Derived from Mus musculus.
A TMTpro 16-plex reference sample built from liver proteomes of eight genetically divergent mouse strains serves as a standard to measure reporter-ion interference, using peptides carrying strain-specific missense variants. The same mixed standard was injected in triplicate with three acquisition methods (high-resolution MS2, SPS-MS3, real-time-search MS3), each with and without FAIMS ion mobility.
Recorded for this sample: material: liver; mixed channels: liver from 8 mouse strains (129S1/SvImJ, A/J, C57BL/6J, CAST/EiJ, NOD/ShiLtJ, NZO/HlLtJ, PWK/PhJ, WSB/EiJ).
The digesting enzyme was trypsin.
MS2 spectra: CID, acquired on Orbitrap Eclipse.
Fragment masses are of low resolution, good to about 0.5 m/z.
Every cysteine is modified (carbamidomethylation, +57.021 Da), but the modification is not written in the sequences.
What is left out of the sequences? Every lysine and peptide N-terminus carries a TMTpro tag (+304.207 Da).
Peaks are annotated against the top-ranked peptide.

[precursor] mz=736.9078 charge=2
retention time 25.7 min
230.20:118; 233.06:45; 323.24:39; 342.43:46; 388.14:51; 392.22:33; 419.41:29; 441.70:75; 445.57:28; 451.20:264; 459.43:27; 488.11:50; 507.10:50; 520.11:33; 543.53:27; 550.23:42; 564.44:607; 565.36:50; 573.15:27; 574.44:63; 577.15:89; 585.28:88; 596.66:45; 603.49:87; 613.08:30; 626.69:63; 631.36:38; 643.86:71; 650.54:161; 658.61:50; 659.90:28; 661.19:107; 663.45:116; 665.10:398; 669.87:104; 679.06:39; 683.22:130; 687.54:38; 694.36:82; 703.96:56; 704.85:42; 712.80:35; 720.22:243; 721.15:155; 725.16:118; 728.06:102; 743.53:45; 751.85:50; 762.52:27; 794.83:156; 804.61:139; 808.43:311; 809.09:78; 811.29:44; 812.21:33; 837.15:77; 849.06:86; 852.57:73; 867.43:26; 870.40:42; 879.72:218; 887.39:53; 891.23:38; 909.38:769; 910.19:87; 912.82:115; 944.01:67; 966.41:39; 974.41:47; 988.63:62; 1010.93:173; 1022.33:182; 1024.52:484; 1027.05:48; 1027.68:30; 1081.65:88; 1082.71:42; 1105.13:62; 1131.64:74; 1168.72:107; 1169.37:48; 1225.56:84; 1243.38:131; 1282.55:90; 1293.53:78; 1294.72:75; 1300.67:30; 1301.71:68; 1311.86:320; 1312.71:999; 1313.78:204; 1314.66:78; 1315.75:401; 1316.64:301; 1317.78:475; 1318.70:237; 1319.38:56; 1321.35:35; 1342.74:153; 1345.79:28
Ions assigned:
392.22  b1
451.20  y1
550.23  b3
564.44  y2
565.36  y2+i
665.10  b4
728.06  precursor-H2O²⁺
808.43  y4
909.38  b6
910.19  b6+i
1022.33  b7
1081.65  y7
1082.71  y7+i
Interpretation: SASDEDLK (99%)
PTMs: only the fixed ones
Bond coverage: 5 of 7
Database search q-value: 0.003
Source protein: DnaJ homolog subfamily B member 12 (Dnajb12, Q9QYI4)
Position in protein: 121-128
Protein's organism: Mus musculus
Order not fixed by the main ion series: A2-S3, E5-D6